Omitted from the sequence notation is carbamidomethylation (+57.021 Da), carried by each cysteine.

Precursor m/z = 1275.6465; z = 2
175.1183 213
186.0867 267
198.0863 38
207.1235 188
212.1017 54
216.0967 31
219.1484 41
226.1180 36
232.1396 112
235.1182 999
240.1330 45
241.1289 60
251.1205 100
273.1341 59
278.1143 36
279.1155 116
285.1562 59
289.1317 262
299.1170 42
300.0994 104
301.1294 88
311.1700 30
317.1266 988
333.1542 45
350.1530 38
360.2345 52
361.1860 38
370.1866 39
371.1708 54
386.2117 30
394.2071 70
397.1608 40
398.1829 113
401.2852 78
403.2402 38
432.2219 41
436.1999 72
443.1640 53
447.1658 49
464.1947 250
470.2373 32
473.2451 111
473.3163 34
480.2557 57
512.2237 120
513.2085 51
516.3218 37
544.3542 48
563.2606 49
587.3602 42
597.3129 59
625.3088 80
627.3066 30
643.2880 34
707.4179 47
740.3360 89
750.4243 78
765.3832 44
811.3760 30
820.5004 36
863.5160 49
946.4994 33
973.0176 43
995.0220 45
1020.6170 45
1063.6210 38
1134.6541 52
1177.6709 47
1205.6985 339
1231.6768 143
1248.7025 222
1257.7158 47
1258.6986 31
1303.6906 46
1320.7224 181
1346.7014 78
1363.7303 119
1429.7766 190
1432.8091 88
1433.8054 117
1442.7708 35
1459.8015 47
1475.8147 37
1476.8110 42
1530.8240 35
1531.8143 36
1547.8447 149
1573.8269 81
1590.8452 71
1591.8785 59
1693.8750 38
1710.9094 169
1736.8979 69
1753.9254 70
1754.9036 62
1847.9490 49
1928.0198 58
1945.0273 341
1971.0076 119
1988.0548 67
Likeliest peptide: not identified

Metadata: Proteins were proteolysed with trypsin. Spectra were acquired by HCD fragmentation.